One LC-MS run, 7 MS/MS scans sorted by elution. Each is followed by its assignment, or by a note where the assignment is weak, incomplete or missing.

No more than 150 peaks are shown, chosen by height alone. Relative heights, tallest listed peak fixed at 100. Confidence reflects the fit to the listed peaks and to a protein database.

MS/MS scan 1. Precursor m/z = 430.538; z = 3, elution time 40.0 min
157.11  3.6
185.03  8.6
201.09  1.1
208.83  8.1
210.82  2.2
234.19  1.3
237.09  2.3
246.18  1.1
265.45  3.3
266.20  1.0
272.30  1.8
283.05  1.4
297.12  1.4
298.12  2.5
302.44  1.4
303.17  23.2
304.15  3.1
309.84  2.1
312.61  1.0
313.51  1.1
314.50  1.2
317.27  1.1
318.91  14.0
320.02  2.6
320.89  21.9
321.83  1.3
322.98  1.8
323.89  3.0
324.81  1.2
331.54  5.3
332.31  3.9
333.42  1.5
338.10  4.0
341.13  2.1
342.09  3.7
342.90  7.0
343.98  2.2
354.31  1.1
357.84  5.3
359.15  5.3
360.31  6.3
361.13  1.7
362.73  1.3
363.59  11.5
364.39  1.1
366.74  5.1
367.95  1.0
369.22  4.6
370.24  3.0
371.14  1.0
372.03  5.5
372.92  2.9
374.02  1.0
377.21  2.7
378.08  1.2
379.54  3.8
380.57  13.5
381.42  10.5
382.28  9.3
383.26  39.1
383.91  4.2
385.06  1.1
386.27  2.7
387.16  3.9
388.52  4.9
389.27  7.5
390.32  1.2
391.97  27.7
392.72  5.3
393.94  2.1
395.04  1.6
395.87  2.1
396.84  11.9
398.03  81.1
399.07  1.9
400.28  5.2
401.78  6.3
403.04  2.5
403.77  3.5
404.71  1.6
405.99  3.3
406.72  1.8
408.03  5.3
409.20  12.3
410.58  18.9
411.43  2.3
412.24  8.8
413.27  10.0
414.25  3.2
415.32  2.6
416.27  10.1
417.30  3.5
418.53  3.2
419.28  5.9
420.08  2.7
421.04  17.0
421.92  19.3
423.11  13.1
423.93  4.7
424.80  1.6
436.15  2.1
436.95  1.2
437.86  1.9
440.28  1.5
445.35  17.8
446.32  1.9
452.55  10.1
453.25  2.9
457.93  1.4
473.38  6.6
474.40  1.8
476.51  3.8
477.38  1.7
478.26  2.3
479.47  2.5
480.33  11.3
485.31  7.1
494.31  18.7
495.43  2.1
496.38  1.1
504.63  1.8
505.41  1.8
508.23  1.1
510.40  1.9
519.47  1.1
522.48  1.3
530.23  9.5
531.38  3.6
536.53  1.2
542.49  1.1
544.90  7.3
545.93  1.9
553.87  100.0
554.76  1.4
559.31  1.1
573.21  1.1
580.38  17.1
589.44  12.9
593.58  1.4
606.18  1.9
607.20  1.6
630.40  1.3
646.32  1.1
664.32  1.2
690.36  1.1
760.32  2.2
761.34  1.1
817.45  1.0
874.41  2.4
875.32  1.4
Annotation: 208.83 is y4++, 303.17 is y3, 338.10 is b3, 360.31 is b8-H3PO4++, 380.57 is b7++, 398.03 is precursor-H3PO4+++, 409.20 is b8++, 416.27 is y4, 417.30 is y4 13C, 445.35 is b10-H3PO4++, 473.38 is y5, 474.40 is y5 13C, 494.31 is b10++, 530.23 is y6, 531.38 is y6 13C, 760.32 is b7, 761.34 is b7 13C, 874.41 is b9, 875.32 is b9 13C
Best match: TVHTS[+79.9663]PGGGLGAR [85%]; alternatively TVHT[+79.9663]SPGGGLGAR [10%]
Theoretical neutral mass: 1288.5925 Da

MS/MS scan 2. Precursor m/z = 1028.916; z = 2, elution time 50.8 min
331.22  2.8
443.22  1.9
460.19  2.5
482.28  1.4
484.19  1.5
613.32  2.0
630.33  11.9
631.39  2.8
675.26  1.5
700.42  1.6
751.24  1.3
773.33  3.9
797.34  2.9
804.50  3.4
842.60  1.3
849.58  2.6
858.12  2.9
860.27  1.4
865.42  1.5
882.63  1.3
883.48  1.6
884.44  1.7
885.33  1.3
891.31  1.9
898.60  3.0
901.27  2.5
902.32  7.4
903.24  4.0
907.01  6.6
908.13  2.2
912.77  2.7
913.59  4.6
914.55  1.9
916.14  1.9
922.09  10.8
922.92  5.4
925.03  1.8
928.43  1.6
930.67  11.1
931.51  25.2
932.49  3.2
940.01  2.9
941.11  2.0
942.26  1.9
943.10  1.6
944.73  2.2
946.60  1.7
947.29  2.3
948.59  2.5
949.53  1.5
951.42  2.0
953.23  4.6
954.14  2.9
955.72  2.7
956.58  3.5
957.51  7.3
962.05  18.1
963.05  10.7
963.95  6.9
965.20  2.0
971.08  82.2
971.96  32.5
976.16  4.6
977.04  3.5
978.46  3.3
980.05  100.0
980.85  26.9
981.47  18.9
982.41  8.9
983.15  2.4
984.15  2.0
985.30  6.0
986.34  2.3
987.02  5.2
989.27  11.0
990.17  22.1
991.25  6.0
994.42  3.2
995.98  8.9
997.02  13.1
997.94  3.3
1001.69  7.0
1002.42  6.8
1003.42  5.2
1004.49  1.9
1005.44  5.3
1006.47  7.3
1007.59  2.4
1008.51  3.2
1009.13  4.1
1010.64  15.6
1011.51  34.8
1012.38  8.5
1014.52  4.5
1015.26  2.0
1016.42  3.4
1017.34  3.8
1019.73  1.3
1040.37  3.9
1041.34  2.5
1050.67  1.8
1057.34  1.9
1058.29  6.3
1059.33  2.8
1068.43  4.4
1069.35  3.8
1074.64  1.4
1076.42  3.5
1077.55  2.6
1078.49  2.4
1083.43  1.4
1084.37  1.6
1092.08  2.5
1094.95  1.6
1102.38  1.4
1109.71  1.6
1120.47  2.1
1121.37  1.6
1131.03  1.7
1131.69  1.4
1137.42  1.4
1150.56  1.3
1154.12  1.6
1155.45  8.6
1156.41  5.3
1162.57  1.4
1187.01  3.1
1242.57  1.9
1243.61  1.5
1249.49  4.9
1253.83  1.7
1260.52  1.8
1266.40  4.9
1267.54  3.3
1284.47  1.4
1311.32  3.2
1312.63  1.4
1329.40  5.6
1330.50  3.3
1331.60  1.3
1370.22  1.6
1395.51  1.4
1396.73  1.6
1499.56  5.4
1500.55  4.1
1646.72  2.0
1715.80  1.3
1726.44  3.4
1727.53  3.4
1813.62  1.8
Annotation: 331.22 is y3, 460.19 is b4-H3PO4, 613.32 is y6-NH3, 630.33 is y6, 631.39 is y6 13C, 675.26 is b6-H3PO4, 773.33 is b6, 797.34 is y7, 883.48 is y9-H3PO4, 891.31 is b8-H3PO4, 902.32 is b7, 903.24 is b7 13C, 978.46 is b9-H3PO4, 980.05 is precursor-H3PO4++, 981.47 is y9, 982.41 is y9 13C, 989.27 is b8, 1058.29 is b9-H2O, 1068.43 is y10, 1076.42 is b9, 1077.55 is b9 13C, 1155.45 is y11, 1162.57 is b11-H3PO4, 1329.40 is b12-H3PO4, 1330.50 is b12-H3PO4 13C, 1499.56 is y14, 1500.55 is y14 13C, 1646.72 is y15, 1715.80 is y16-H3PO4
Best match: KDS[+79.9663]FSQESSPSS[+79.9663]PSDLAK [75%]; alternatively KDS[+79.9663]FSQESSPSSPS[+79.9663]DLAK [15%]; alternatively KDSFS[+79.9663]QESSPSS[+79.9663]PSDLAK [5%]

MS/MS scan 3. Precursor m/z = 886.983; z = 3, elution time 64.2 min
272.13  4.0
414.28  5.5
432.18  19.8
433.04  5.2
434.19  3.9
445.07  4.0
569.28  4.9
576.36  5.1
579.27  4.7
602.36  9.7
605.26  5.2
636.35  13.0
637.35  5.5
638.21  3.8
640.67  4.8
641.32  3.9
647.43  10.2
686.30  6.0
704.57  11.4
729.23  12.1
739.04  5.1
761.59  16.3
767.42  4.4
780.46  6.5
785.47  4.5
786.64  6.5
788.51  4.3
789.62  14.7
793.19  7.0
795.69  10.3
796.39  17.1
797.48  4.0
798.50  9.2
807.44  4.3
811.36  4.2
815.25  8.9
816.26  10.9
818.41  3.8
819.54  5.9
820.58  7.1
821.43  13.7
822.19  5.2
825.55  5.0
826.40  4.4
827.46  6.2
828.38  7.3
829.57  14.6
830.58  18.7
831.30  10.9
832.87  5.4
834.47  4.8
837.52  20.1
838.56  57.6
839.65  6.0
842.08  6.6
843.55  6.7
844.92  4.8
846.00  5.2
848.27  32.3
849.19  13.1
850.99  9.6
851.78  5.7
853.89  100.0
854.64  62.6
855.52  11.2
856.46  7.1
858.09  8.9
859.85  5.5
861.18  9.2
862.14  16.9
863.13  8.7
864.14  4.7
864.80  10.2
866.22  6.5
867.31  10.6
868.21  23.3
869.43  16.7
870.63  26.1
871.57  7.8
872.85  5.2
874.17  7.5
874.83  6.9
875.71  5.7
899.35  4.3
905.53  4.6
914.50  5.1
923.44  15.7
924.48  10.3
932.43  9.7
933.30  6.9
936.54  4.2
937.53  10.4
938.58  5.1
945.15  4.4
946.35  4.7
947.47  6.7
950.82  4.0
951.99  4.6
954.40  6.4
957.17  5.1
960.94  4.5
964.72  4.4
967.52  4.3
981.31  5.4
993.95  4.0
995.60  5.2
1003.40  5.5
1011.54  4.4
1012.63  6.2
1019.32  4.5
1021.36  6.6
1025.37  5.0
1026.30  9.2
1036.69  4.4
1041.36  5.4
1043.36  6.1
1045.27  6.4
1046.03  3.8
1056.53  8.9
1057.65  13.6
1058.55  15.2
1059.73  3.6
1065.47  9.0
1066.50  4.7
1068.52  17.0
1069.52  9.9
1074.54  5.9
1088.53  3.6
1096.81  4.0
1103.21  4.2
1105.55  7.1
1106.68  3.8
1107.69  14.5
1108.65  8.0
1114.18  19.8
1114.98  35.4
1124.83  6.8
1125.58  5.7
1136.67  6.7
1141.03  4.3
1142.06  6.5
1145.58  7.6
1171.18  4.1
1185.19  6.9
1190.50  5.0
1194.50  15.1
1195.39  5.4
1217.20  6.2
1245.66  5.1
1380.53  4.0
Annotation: 272.13 is y2, 432.18 is y3, 433.04 is y3 13C, 579.27 is y4, 636.35 is y5, 637.35 is y5 13C, 795.69 is b14++, 796.39 is y6, 797.48 is y6 13C, 848.27 is b16-H3PO4++, 850.99 is y14++, 854.64 is precursor-H3PO4+++, 867.31 is y7, 923.44 is b17-H2O++, 932.43 is b17++, 954.40 is y8, 1065.47 is b20-H3PO4++
Best match: VC[+57.0215]GPS[+79.9663]SSFGEEDEEDSAC[+57.0215]GFC[+57.0215]PR [30%]; alternatively VC[+57.0215]GPSS[+79.9663]SFGEEDEEDSAC[+57.0215]GFC[+57.0215]PR [30%]; alternatively VC[+57.0215]GPSSS[+79.9663]FGEEDEEDSAC[+57.0215]GFC[+57.0215]PR [25%]

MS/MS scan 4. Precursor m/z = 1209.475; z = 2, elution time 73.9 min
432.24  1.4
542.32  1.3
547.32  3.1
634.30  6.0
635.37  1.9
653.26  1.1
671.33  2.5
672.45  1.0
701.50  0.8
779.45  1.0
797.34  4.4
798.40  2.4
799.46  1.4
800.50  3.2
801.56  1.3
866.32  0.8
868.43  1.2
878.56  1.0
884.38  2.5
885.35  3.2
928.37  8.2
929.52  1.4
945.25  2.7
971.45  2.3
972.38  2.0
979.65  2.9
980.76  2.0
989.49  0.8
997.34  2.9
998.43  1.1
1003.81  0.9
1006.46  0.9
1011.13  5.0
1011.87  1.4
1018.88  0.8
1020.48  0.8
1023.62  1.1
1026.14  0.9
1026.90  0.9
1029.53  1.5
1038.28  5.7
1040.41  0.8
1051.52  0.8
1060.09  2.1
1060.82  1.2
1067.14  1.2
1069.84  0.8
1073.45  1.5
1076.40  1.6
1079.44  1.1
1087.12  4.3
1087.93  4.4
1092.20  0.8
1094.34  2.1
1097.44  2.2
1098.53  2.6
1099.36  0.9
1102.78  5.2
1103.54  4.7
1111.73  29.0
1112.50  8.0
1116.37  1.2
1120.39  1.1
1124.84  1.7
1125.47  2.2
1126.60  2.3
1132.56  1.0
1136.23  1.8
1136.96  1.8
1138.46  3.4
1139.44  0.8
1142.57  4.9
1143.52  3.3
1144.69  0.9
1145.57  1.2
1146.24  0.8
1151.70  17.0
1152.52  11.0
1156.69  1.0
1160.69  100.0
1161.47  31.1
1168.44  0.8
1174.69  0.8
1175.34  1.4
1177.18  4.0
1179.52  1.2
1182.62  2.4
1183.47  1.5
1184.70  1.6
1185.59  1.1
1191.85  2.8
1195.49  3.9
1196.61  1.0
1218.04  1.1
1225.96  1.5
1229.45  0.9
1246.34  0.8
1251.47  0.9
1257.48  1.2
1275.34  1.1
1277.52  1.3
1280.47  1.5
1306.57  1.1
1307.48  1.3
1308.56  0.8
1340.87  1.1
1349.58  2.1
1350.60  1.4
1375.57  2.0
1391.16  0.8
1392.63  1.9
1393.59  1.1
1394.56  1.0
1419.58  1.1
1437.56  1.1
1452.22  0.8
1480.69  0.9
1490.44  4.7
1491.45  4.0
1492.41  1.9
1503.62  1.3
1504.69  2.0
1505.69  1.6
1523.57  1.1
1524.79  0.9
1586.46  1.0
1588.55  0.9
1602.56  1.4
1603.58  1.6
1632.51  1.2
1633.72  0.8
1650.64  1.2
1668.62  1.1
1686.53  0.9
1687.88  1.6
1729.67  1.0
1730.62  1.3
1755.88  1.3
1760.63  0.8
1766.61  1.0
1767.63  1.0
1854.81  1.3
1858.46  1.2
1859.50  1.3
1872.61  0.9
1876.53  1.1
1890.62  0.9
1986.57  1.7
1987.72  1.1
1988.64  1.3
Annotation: 547.32 is y4, 634.30 is y5, 635.37 is y5 13C, 671.33 is b6, 672.45 is b6 13C, 797.34 is y6, 798.40 is y6 13C, 800.50 is b7, 801.56 is b7 13C, 884.38 is y7, 928.37 is b8, 929.52 is b8 13C, 971.45 is y8, 997.34 is b9-H3PO4, 998.43 is b9-H3PO4 13C, 1011.13 is y17-H3PO4++, 1060.09 is y17++, 1097.44 is y10-H3PO4, 1125.47 is b10-H3PO4, 1138.46 is y9, 1139.44 is y9 13C, 1160.69 is precursor-H3PO4++, 1182.62 is b11-H3PO4, 1183.47 is b11-H3PO4 13C, 1349.58 is b12-H3PO4, 1350.60 is b12-H3PO4 13C, 1490.44 is y12, 1491.45 is y12 13C, 1523.57 is b14-H3PO4
Best match: VAELEEEQS[+79.9663]QGS[+79.9663]SSYSDWVK [75%]; alternatively VAELEEEQS[+79.9663]QGSS[+79.9663]SYSDWVK [10%]; alternatively VAELEEEQSQGS[+79.9663]S[+79.9663]SYSDWVK [5%]

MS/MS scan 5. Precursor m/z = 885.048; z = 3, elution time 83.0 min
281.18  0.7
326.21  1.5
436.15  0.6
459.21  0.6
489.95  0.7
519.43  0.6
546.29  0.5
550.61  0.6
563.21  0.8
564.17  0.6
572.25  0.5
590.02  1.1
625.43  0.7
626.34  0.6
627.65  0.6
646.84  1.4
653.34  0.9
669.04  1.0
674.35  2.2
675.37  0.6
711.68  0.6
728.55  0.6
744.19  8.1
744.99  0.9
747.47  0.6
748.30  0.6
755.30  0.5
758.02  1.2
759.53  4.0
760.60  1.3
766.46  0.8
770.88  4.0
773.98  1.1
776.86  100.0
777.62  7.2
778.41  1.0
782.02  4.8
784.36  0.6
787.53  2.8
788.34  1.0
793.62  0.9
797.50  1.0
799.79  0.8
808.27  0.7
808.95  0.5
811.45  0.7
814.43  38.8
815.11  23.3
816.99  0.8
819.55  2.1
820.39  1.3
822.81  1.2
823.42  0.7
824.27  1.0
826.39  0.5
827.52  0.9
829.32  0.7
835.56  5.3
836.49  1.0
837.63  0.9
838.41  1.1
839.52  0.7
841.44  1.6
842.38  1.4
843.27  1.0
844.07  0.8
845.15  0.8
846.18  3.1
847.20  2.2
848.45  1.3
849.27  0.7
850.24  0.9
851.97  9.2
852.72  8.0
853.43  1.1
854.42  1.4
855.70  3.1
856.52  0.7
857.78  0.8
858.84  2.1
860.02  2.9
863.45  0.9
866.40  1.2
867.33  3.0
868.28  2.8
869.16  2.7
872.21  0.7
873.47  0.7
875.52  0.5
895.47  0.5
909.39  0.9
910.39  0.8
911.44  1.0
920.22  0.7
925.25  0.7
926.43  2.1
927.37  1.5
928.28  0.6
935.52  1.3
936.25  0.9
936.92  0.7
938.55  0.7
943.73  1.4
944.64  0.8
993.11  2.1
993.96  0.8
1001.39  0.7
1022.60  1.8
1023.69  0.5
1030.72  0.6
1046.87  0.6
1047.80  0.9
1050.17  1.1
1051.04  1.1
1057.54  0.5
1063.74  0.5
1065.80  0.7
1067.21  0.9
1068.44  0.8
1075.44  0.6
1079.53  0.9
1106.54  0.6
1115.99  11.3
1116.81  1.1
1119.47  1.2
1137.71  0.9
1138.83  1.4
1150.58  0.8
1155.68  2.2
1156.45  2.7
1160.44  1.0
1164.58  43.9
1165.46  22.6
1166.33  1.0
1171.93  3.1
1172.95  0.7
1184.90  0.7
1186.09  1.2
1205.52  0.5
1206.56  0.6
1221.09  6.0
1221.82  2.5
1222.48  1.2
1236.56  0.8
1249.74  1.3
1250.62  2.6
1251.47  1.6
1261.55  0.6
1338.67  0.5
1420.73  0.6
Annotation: 744.19 is y20-H3PO4+++ or y19+++, 776.86 is y20+++, 787.53 is y14++, 814.43 is y21+++, 851.97 is y15++, 926.43 is y16-H2O++, 993.11 is y17++, 1115.99 is y19++, 1155.68 is y20-H2O++, 1164.58 is y20++, 1171.93 is y21-H3PO4++, 1221.09 is y21++, 1221.82 is y22-H3PO4++
Best match: LVLPMDDS[+79.9663]EPALNSLDDTRHS[+79.9663]PA [65%]; alternatively LVLPMDDS[+79.9663]EPALNSLDDT[+79.9663]RHSPA [15%]; alternatively LVLPMDDS[+79.9663]EPALNS[+79.9663]LDDTRHSPA [10%]; alternatively LVLPMDDSEPALNS[+79.9663]LDDTRHS[+79.9663]PA [5%]

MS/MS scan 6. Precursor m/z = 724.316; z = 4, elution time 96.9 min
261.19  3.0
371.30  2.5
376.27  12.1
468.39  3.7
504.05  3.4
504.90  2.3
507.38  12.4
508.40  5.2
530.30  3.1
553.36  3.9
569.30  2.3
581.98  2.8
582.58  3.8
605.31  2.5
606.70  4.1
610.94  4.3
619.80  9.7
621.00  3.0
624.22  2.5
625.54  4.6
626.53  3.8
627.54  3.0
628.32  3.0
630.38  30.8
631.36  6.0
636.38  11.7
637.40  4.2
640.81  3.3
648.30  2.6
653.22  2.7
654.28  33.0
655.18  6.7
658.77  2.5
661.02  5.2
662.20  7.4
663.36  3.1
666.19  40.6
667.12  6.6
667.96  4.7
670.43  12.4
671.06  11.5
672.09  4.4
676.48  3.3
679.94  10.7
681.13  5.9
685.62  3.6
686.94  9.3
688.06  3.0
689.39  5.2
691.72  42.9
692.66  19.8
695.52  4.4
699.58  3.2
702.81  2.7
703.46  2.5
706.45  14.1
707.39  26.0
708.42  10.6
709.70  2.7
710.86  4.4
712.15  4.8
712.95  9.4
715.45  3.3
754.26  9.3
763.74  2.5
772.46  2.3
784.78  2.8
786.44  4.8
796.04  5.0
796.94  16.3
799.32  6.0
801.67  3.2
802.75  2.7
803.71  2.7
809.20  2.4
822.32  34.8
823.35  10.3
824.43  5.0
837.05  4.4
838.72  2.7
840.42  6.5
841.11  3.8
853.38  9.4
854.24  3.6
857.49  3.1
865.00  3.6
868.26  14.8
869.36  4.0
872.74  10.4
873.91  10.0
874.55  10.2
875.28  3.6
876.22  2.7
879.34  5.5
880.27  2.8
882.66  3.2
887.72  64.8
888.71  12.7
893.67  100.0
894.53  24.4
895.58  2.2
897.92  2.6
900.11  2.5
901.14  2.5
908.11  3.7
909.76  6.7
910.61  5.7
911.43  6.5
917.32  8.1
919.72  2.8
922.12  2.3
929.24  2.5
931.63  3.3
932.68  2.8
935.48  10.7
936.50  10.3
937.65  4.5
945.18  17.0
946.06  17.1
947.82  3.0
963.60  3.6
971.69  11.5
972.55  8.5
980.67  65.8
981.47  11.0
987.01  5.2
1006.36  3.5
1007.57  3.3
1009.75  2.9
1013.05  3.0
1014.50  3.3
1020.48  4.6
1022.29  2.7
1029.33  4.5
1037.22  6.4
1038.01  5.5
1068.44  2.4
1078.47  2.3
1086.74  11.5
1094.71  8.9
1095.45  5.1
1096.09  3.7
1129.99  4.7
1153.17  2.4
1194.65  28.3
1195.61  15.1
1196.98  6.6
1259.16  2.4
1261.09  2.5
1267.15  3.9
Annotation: 376.27 is y3, 507.38 is y4, 508.40 is y4 13C, 636.38 is y5, 637.40 is y5 13C, 689.39 is y6-H2O, 707.39 is y6, 708.42 is y6 13C, 822.32 is y7, 823.35 is y7 13C, 893.67 is y25+++, 935.48 is y8, 945.18 is b18++, 971.69 is b19-H2O++, 980.67 is b19++, 1094.71 is b21++, 1194.65 is b23++
Best match: SEPSSPDHGSS[+79.9663]AIEQDLAALDAEMTQK [45%]; alternatively S[+79.9663]EPSSPDHGSSAIEQDLAALDAEMTQK [25%]; alternatively SEPSS[+79.9663]PDHGSSAIEQDLAALDAEMTQK [20%]; alternatively SEPS[+79.9663]SPDHGSSAIEQDLAALDAEMTQK [5%]

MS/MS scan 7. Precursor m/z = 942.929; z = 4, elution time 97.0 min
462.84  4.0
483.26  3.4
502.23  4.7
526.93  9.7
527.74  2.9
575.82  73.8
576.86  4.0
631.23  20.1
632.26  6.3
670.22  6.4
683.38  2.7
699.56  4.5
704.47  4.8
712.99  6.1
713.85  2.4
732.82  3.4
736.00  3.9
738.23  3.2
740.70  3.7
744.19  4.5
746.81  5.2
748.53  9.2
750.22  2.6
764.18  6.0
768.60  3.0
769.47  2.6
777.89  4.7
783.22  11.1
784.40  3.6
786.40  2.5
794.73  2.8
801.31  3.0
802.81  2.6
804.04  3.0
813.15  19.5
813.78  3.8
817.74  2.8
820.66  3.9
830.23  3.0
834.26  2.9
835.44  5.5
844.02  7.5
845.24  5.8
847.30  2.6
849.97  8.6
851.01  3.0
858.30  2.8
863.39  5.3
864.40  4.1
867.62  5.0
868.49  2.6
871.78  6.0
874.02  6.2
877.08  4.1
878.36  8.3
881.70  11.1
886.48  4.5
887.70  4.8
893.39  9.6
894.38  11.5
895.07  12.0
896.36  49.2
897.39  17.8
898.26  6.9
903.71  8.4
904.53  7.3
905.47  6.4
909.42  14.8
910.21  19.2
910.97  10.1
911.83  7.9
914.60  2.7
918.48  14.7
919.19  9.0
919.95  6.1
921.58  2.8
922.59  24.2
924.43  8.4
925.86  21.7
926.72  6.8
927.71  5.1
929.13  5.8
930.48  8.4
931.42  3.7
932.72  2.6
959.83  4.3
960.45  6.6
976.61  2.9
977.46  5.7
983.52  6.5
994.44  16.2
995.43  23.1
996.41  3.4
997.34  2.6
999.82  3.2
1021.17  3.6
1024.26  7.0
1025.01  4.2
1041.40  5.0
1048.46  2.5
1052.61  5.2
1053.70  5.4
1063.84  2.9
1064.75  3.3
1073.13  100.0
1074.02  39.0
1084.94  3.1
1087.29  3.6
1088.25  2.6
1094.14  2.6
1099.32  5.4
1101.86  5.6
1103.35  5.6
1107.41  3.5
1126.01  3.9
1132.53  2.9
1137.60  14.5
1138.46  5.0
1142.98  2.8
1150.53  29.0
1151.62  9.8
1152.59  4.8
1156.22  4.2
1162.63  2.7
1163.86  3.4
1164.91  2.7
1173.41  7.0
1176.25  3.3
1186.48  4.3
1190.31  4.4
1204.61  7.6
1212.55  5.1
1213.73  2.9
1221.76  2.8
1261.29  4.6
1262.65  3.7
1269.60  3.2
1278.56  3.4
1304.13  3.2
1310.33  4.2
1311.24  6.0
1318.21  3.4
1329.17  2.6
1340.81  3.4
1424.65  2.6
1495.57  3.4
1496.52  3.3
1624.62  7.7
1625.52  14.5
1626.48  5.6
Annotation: 526.93 is y10-H3PO4++, 575.82 is y10++, 748.53 is b14++, 783.22 is y16++ or b8-H3PO4, 886.48 is y8, 896.36 is b9-H3PO4, 897.39 is b9-H3PO4 13C, 918.48 is precursor-H3PO4++++, 925.86 is b18-H3PO4++ or b17++, 994.44 is b9, 1052.61 is y10-H3PO4, 1073.13 is y21++, 1137.60 is y22++, 1150.53 is y10, 1151.62 is y10 13C, 1278.56 is y12, 1424.65 is b13
Best match: EGS[+79.9663]LGDELLPLGYAEPEPQEGASAGAPS[+79.9663]PTLELASR [75%]; alternatively EGS[+79.9663]LGDELLPLGYAEPEPQEGASAGAPSPTLELAS[+79.9663]R [15%]; alternatively other [10%]

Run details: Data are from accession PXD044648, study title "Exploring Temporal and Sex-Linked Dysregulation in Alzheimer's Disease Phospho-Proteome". The sample was prepared from Mus musculus. Sample conditions: material: hippocampus; time: 9 months of age; extract: TiO2-enriched phosphopeptides. enzyme=trypsin. Instrument: LTQ Orbitrap Elite (fragmentation by CID). Low-resolution MS/MS; allow 0.5 m/z on fragment masses.